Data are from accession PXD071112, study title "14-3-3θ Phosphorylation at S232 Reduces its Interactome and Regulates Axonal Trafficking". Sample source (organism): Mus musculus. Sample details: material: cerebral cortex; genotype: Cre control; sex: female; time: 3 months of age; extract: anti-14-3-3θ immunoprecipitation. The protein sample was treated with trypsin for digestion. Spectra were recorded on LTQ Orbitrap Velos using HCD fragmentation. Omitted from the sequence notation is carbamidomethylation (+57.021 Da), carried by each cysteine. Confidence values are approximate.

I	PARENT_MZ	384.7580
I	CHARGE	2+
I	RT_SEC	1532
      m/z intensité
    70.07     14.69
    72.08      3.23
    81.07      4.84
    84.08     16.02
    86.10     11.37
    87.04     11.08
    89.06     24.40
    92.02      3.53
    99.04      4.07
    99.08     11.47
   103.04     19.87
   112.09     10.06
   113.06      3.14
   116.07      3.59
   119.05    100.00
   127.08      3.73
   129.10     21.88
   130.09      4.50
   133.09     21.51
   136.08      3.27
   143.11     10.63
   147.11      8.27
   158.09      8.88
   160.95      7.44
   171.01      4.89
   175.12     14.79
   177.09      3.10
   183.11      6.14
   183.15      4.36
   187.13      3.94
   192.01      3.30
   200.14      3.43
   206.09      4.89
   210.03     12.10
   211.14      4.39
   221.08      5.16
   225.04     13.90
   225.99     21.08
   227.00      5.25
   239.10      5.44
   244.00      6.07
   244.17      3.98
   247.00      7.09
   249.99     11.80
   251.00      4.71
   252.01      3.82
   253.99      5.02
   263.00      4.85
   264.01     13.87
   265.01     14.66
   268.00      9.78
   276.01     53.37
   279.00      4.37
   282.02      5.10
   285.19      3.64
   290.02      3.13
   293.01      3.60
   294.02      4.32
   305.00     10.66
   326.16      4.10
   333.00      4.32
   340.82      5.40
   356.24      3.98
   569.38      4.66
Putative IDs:
  KAPLLAR: more likely than not
Annotation: imm. P at 70.07, imm. K-NH3 at 84.08, imm. L/I at 86.10, imm. R-NH3 at 112.09, y1-NH3 at 158.09, y1 at 175.12, b2-NH3 at 183.11, b2 at 200.14, y5++ at 285.19, y5 at 569.38